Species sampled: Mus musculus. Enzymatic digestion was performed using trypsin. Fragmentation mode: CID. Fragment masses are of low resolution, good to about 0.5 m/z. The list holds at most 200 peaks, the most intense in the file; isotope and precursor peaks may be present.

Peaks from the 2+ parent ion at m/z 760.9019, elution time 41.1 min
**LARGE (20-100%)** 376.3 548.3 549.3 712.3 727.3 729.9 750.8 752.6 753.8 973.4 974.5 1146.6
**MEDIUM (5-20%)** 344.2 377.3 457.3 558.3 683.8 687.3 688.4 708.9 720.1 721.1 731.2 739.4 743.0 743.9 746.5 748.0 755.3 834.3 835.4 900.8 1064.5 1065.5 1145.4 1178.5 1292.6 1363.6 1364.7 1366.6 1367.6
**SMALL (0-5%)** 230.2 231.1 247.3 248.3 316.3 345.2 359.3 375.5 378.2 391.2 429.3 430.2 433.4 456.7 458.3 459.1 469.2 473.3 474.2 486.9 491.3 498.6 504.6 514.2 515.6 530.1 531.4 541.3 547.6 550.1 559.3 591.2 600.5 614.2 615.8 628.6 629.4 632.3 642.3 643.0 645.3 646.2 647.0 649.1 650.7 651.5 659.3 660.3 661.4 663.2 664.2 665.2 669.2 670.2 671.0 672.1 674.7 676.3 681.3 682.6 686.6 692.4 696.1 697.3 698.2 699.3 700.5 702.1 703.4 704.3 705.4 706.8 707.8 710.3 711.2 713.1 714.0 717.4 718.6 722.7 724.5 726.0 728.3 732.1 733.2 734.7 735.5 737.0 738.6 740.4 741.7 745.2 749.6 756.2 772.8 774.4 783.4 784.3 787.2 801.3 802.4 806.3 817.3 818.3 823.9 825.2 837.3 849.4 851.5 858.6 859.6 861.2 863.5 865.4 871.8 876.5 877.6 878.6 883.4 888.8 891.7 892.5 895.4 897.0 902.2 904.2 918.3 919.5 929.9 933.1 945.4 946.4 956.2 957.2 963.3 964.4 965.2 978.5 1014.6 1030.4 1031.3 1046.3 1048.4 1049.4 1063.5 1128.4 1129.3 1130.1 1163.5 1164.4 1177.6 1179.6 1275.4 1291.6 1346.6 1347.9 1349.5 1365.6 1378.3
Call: (tmt)-NLTENGDGDK(tmt)
Confidence: 99%
Formula: C57[13C]8H107N15[15N]2O24
Precursor mass error: +0.6 ppm
Matched intensity: 30%
Bonds covered: 8 of 9
Neutral mass: 1519.789 Da
Assigned peaks: prec-NH3 2+ (752.6) | y3 (548.3) | y1 (376.3) | b7 (973.4) | b9 (1145.4) | y1 13C (377.3) | b4 (687.3) | y6 (834.3) | b2 (457.3) | b1 (344.2) | y8 (1064.5) | b3 (558.3) | a2 (429.3) | y4 (663.2) | y7 (963.3) | b5 (801.3) | b9-NH3 (1128.4) | y7-NH3 (946.4) | y4 13C (664.2)